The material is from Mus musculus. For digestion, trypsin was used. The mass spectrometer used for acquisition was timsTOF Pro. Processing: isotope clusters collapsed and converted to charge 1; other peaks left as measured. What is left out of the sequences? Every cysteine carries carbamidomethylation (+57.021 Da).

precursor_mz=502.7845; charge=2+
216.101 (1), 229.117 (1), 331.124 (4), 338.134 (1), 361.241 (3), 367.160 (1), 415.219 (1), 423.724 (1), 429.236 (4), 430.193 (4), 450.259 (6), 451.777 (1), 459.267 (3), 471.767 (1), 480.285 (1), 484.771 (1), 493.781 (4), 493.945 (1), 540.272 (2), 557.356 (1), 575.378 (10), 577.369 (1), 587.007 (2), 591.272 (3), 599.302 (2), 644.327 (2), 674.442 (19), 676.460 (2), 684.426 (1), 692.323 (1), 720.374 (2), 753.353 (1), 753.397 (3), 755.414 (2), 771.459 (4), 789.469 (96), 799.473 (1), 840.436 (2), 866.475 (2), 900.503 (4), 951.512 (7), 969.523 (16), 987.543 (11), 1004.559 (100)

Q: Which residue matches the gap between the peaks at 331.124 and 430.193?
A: Measured gap 99.069 versus residue mass 99.068: a match to valine (V).

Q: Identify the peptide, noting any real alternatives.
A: SQDVK(hib)TLK (good)

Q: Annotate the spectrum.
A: 216.101 = b2 | 331.124 = b3 | 361.241 = y3 | 429.236 = internal DVK(hib) | 430.193 = b4 | 450.259 = y7-18(2+) | 459.267 = y7(2+) | 493.781 = precursor-18(2+) | 557.356 = y4-18 | 575.378 = y4 | 644.327 = b5 | 674.442 = y5 | 771.459 = y6-18 | 789.469 = y6 | 840.436 = b7-18 | 900.503 = y7-17 | 1004.559 = precursor